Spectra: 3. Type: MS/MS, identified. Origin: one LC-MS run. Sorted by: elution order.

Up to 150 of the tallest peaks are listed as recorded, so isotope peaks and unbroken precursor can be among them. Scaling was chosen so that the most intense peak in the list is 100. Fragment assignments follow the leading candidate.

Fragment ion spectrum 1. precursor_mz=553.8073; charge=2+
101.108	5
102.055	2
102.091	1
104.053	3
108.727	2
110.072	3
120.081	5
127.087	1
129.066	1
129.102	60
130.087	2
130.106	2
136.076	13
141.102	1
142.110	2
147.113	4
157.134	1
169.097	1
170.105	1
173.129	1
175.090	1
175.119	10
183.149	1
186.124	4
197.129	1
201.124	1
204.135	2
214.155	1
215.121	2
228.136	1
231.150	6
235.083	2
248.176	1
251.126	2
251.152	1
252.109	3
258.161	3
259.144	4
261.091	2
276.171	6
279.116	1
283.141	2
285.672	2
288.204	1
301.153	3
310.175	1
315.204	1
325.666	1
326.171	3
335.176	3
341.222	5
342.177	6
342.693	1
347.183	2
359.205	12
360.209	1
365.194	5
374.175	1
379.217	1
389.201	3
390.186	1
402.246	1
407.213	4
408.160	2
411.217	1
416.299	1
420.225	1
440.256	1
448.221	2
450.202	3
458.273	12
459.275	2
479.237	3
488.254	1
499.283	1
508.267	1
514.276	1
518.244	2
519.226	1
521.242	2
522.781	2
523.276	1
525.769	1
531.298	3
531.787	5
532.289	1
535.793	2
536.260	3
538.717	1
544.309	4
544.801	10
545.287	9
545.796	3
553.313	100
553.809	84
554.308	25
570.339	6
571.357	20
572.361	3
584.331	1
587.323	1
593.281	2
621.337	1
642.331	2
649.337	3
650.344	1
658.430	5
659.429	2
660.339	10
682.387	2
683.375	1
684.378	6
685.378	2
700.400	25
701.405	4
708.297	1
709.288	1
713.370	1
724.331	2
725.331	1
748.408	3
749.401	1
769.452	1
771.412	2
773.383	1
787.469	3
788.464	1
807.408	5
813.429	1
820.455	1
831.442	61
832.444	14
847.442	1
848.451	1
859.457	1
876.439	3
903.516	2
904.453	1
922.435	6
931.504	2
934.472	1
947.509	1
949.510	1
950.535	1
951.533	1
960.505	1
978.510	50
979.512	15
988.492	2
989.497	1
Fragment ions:
175.119 → y1+
359.205 → y3+
458.273 → y4+
571.357 → y5+
700.400 → y6+
831.442 → y7+
978.510 → y8+
276.171 → b2+
407.213 → b3+
536.260 → b4+
649.337 → b5+
748.408 → b6+
342.177 → y3-NH3+
682.387 → y6-H2O+
683.375 → y6-NH3+
813.429 → y7-H2O+
960.505 → y8-H2O+
258.161 → b2-H2O+
259.144 → b2-NH3+
389.201 → b3-H2O+
390.186 → b3-NH3+
518.244 → b4-H2O+
519.226 → b4-NH3+
101.108 → a1+
248.176 → a2+
379.217 → a3+
544.801 → parent-H2O++
545.287 → parent-NH3++
553.809 → parent++
197.129 → internal VP
261.091 → internal ME
279.116 → internal FM
374.175 → internal MEI
408.160 → internal FME
521.242 → internal FMEI
102.055 → E immonium
104.053 → M immonium
120.081 → F immonium
360.209 → y3+ M+1
459.275 → y4+ M+1
554.308 → parent++ M+1
572.361 → y5+ M+1
650.344 → b5+ M+1
701.405 → y6+ M+1
832.444 → y7+ M+1
979.512 → y8+ M+1
Top candidate: KFMEIVPSR [0.99]

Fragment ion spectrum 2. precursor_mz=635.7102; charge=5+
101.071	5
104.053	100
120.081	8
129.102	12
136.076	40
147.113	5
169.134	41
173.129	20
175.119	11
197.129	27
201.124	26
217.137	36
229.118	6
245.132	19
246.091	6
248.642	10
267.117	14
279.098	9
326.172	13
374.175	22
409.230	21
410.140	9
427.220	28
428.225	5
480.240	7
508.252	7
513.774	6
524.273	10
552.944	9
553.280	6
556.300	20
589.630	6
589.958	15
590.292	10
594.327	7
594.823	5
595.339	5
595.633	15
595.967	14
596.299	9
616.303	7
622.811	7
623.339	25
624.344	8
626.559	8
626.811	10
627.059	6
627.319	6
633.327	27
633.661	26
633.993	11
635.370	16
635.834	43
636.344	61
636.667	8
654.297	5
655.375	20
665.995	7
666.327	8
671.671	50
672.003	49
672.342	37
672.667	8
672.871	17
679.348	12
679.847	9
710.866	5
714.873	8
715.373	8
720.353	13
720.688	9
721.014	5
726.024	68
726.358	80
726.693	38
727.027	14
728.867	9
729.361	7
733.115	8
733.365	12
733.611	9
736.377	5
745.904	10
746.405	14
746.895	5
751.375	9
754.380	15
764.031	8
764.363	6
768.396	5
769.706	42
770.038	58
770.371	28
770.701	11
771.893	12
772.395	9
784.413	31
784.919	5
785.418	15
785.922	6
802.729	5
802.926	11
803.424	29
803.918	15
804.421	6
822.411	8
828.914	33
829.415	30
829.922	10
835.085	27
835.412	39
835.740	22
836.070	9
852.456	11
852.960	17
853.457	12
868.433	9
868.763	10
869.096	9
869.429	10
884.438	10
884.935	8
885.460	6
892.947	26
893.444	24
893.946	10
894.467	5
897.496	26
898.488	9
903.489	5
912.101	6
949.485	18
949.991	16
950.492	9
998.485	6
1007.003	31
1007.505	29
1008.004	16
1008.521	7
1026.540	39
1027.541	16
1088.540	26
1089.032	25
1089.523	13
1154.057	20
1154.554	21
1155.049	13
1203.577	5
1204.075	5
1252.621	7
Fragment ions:
175.119 → y1+
508.252 → y4+
751.375 → y6+
822.411 → y7+
480.240 → y8++
622.811 → y10++
679.348 → y11++
714.873 → y12++
771.893 → y13++
828.914 → y14++
552.944 → y14+++
892.947 → y15++
595.633 → y15+++
949.485 → y16++
633.327 → y16+++
1007.003 → y17++
671.671 → y17+++
1088.540 → y18++
726.024 → y18+++
1154.057 → y19++
769.706 → y19+++
1203.577 → y20++
802.729 → y20+++
835.085 → y21+++
246.091 → b3+
868.433 → b9+
733.365 → y6-H2O+
884.438 → y15-NH3++
998.485 → y17-NH3++
654.297 → b7-H2O+
169.134 → internal PV-CO
197.129 → internal PV
201.124 → internal VE-CO
229.118 → internal VE
279.098 → internal YD
326.172 → internal PVE
410.140 → internal MYD
427.220 → internal PVET
524.273 → internal PVETP
623.339 → internal PVETPV
101.071 → Q immonium
104.053 → M immonium
120.081 → F immonium
136.076 → Y immonium
428.225 → internal PVET M+1
553.280 → y14+++ M+1
595.967 → y15+++ M+1
596.299 → y15+++ M+2
624.344 → internal PVETPV M+1
633.661 → y16+++ M+1
633.993 → y16+++ M+2
672.003 → y17+++ M+1
672.342 → y17+++ M+2
679.847 → y11++ M+1
726.358 → y18+++ M+1
726.693 → y18+++ M+2
727.027 → y18+++ M+3
770.038 → y19+++ M+1
770.371 → y19+++ M+2
770.701 → y19+++ M+3
772.395 → y13++ M+1
829.415 → y14++ M+1
829.922 → y14++ M+2
869.429 → b9+ M+1
884.935 → y15-NH3++ M+1
893.444 → y15++ M+1
893.946 → y15++ M+2
949.991 → y16++ M+1
950.492 → y16++ M+2
1007.505 → y17++ M+1
1008.004 → y17++ M+2
1089.032 → y18++ M+1
1154.554 → y19++ M+1
1155.049 → y19++ M+2
1204.075 → y20++ M+1
Top candidate: GGMPVETPVMYDLQNNAIREHADKFGER [0.99]
Probably mixed in: MIELEVFPHR, charge 2, m/z 635.84; its peaks: b2+ 245.132, b3+ 374.175, y3+ 409.230, y4+ 556.300, b5+ 616.303, b6+ 715.373, y6+ 784.413, y7+ 897.496, y8+ 1026.540

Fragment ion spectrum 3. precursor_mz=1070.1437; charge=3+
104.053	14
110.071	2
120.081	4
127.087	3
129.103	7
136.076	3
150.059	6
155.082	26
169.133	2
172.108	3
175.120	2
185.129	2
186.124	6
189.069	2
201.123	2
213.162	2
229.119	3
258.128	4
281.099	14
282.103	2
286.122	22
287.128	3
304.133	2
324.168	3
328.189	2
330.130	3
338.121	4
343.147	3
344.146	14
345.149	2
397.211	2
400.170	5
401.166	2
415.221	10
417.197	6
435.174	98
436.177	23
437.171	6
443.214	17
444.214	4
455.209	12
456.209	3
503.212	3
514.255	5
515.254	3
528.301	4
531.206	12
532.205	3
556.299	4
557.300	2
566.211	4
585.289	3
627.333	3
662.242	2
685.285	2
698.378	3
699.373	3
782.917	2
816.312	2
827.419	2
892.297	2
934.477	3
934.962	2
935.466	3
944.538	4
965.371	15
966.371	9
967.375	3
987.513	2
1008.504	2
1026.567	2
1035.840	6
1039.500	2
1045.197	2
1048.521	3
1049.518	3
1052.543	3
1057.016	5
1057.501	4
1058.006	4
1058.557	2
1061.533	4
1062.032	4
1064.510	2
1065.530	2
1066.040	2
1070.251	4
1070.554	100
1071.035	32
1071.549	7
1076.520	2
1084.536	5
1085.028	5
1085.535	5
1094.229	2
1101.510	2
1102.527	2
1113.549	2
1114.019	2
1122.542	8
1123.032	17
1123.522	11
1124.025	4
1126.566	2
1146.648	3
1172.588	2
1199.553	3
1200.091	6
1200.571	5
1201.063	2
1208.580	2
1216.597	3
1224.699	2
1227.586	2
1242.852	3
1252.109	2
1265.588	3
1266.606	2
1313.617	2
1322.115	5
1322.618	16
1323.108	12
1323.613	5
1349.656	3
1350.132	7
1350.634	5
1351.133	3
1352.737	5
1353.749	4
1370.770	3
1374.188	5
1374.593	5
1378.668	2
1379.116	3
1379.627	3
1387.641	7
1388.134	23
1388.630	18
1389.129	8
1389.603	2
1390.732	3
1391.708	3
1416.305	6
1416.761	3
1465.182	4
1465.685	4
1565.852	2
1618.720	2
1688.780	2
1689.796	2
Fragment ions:
150.059 → y1+
281.099 → y2+
338.121 → y3+
435.174 → y4+
566.211 → y5+
965.371 → y10+
229.119 → b2+
344.146 → b3+
443.214 → b4+
556.299 → b5+
627.333 → b6+
698.378 → b7+
827.419 → b8+
1224.699 → b11+
1352.737 → b13+
782.917 → b15++
934.477 → b18++
1057.016 → b21++
1122.542 → b22++
1199.553 → b24++
1322.115 → b27++
1387.641 → b28++
1374.593 → y28-H2O++
1114.019 → b22-NH3++
1313.617 → b27-NH3++
1379.116 → b28-NH3++
201.123 → a2+
415.221 → a4+
528.301 → a5+
127.087 → internal PG-CO
155.082 → internal PG
185.129 → internal IA
189.069 → internal MG
213.162 → internal VI
286.122 → internal GMP
328.189 → internal DVI
330.130 → internal DDV
343.147 → internal GGMP
531.206 → internal PGMGGM
104.053 → M immonium
282.103 → y2+ M+1
287.128 → internal GMP M+1
345.149 → b3+ M+1
436.177 → y4+ M+1
444.214 → b4+ M+1
532.205 → internal PGMGGM M+1
557.300 → b5+ M+1
966.371 → y10+ M+1
967.375 → y10+ M+2
1322.618 → b27++ M+1
1323.108 → b27++ M+2
1323.613 → b27++ M+3
1353.749 → b13+ M+1
1379.627 → b28-NH3++ M+1
1388.134 → b28++ M+1
1388.630 → b28++ M+2
1389.129 → b28++ M+3
Top candidate: IDDVIAAEKLRGAPDMGDMGGMPGMGGMPGMM [0.99]

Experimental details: Species in the dataset: Nitratidesulfovibrio vulgaris str. Hildenborough and Methanococcus maripaludis S2. The sample: treatment: monoculture; material: whole cells; medium: CCMA medium, anaerobic, 37 °C; time: stationary phase. For digestion, trypsin was used. Spectra were recorded on Orbitrap Exploris 480 using HCD fragmentation.